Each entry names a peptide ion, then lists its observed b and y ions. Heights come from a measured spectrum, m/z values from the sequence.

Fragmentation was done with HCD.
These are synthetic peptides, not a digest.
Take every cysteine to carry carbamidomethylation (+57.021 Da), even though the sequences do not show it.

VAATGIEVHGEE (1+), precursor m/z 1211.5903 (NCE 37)
148.060 6 y1
171.113 41 b2
242.150 15 b3
343.198 16 b4
400.219 26 b5
471.183 100 y4
513.303 11 b6
570.252 13 y5
642.346 18 b7

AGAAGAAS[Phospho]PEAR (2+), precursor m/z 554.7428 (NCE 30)
129.066 21 b2
175.119 10 y1
200.103 90 b3
246.156 9 y2
271.140 30 b4
328.162 23 b5
399.199 11 b6
419.676 18 y8++
455.195 29 y9++
470.236 10 b7
472.251 45 y4
639.250 22 y5
710.287 38 y6
781.324 21 y7
838.345 100 y8
909.383 18 y9

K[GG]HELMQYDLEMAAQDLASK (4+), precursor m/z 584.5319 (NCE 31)
147.113 21 y1
208.115 4 b4+++
234.145 22 y2
305.182 21 y3
331.179 7 y6++
366.698 11 y7++
377.189 6 b5++
380.204 4 b2
418.266 19 y4
441.219 29 b6++
467.737 9 y9++
522.750 9 b7++
533.293 48 y5
580.264 81 b8++
622.331 17 b4
636.806 55 b9++
661.352 65 y6
701.327 100 b10++
732.389 99 y7
753.371 24 b5
766.847 21 b11++
802.366 19 b12++
803.426 81 y8
881.430 25 b6
934.466 39 y9
1044.493 10 b7
1063.509 7 y10
1159.520 24 b8
1272.604 6 b9
1401.647 5 b10

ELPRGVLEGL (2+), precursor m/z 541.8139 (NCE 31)
132.102 55 y1
189.123 76 y2
243.134 27 b2
420.751 13 y8++
652.378 45 b6
765.462 47 b7
840.494 100 y8
894.504 70 b8
951.526 36 b9

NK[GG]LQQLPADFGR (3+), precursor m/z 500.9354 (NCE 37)
175.119 12 y1
232.140 2 y2
283.140 1 y5++
299.669 5 b4++
331.666 11 y6++
357.188 15 b2
363.698 1 b5++
379.209 44 y3
470.272 14 b3
494.236 10 y4
504.285 8 b8++
565.273 19 y5
598.331 10 b4
662.326 100 y6
726.389 9 b5
775.410 3 y7

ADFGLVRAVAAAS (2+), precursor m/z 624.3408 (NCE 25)
106.050 13 y1
177.087 59 y2
187.071 7 b2
248.124 16 y3
319.161 22 y4
334.140 6 b3
391.161 8 b4
415.730 7 b8++
418.230 3 y5
429.264 2 y9++
465.264 23 b9++
489.267 3 y6
500.782 70 b10++
504.245 16 b5
531.309 7 y11++
536.301 100 b11++
571.819 34 b12++
603.314 7 b6
645.368 18 y7
744.436 30 y8
759.415 7 b7
830.452 15 b8
857.520 8 y9
914.542 20 y10
929.520 60 b9
1000.557 66 b10
1061.610 3 y11
1071.595 86 b11
1142.632 11 b12

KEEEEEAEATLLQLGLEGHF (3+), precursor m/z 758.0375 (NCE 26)
166.086 39 y1
303.145 18 y2
360.167 11 y3
487.701 5 b8++
489.209 18 y4
507.274 8 y9++
523.220 8 b9++
573.743 24 b10++
602.293 21 y5
614.340 5 y11++
630.286 21 b11++
645.273 5 b5
659.315 100 y6
686.828 18 b12++
750.857 16 b13++
772.399 55 y7
807.399 18 b14++
835.910 8 b15++
845.352 5 b7
900.457 37 y8
974.395 13 b8
1013.541 34 y9
1045.432 8 b9
1126.625 8 y10
1146.480 13 b10
1259.564 16 b11

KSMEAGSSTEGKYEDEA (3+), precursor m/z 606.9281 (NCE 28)
216.134 3 b2
219.098 6 y2
274.131 1 b5++
302.642 4 b6++
334.124 7 y3
346.158 5 b7++
347.175 4 b3
389.674 1 b8++
440.197 2 b9++
470.698 2 y8++
476.217 13 b4
504.719 2 b10++
521.222 5 y9++
533.229 2 b11++
547.254 18 b5
597.277 4 b12++
604.276 19 b6
626.230 3 y5
678.809 9 b13++
691.308 31 b7
743.330 30 b14++
754.325 3 y6
778.340 24 b8
800.843 100 b15++
811.347 47 y7
865.365 50 b16++
879.388 16 b9
940.389 19 y8
1008.430 10 b10
1041.437 7 y9
1065.452 4 b11
1128.469 2 y10
1193.547 2 b12

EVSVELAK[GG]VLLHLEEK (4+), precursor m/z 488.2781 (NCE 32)
147.113 12 y1
229.118 20 b2
276.155 20 y2
316.150 22 b3
328.174 11 y5++
384.716 8 y6++
405.198 8 y3
408.243 7 y9+++
431.922 13 y10+++
441.258 15 y7++
469.617 13 y11+++
490.792 24 y8++
512.631 2 y12+++
518.282 21 y4
544.261 2 b5
545.654 2 y13+++
574.665 3 y14+++
611.861 35 y9++
647.380 70 y10++
648.382 15 b11++
655.341 34 y5
657.345 3 b6
703.922 47 y11++
768.425 100 y6
817.977 4 y13++
861.493 4 y14++
881.509 28 y7
980.578 24 y8
1222.715 3 y9
1293.753 3 y10

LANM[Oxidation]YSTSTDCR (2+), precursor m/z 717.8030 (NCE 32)
175.119 9 y1
185.128 17 b2
299.171 29 b3
335.150 78 y2
446.207 12 b4
450.177 8 y3
551.224 12 y4
568.721 4 y9++
638.256 30 y5
739.304 44 y6
826.336 100 y7
989.399 71 y8
1136.435 9 y9
1250.478 5 y10
1321.515 3 y11

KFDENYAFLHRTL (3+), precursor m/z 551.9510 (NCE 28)
132.102 2 y1
233.150 3 y2
263.658 25 y4++
276.171 6 b2
317.645 2 b5++
320.200 21 y5++
389.251 25 y3
391.198 4 b3
393.735 31 y6++
399.177 7 b6++
429.253 10 y7++
434.695 11 b7++
510.785 4 y8++
520.240 4 b4
526.310 100 y4
567.806 6 y9++
632.328 14 y10++
633.301 6 b10++
634.283 38 b5
639.394 65 y5
689.841 43 y11++
711.352 4 b11++
763.375 89 y12++
786.462 75 y6
797.346 38 b6
857.499 27 y7
868.384 37 b7
1015.452 23 b8
1020.562 3 y8
1128.536 5 b9

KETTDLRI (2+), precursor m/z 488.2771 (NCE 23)
401.287 100 y3
575.267 75 b5
718.409 50 y6
847.452 50 y7

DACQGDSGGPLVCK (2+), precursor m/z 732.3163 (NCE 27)
147.113 9 y1
187.071 12 b2
307.143 100 y2
347.102 40 b3
406.212 25 y3
475.161 7 b4
519.296 1 y4
532.182 7 b5
559.269 4 y11++
616.349 12 y5
639.284 35 y12++
647.209 4 b6
673.370 10 y6
730.392 19 y7
734.241 3 b7
791.262 2 b8
817.424 23 y8
848.284 3 b9
932.451 13 y9
989.472 55 y10
1058.421 4 b11
1117.531 17 y11
1157.489 5 b12
1277.561 2 y12